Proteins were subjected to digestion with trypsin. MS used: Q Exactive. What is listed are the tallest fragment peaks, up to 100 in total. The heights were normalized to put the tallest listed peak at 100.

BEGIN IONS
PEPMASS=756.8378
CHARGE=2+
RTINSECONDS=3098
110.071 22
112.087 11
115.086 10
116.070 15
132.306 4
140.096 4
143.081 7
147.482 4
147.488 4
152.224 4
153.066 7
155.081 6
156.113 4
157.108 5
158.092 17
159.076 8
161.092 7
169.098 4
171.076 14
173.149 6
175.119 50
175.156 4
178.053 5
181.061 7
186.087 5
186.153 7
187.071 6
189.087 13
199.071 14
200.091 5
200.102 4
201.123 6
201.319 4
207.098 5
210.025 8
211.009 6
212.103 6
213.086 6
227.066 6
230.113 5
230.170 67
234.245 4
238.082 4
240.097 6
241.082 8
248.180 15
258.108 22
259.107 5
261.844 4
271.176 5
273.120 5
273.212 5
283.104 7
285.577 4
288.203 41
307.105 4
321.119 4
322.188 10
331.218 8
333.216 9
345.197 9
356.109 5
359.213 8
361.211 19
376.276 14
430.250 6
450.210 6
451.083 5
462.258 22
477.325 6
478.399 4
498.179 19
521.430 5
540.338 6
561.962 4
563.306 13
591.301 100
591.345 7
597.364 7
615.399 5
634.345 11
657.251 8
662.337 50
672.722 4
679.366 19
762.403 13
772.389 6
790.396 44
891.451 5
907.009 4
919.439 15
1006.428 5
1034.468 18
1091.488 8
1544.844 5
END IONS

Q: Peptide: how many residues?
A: The peptide is 12 residues long.

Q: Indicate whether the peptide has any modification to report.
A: Yes, modified as follows: a TMT 6/10/11-plex tag on the N-terminus.

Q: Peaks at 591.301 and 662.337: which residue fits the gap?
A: The peaks are 71.036 apart, matching alanine (A) with residue mass 71.037.

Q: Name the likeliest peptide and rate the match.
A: (+229.16)-MTEAQEDGQSTS
Assignment confidence: firm, 99%
Next best: n/a

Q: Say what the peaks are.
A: 591.301 b3 | 230.170 cleaved tag | 662.337 b4 | 790.396 b5 | 462.258 b2 | 361.211 b1 | 1034.468 b7 | 919.439 b6 | 189.087 y2-H2O | 563.306 a3 | 762.403 a5 | 634.345 a4 | 333.216 a1 | 1091.488 b8 | 772.389 b5-H2O | 207.098 y2 | 273.120 int. GQS

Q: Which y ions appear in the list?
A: y2.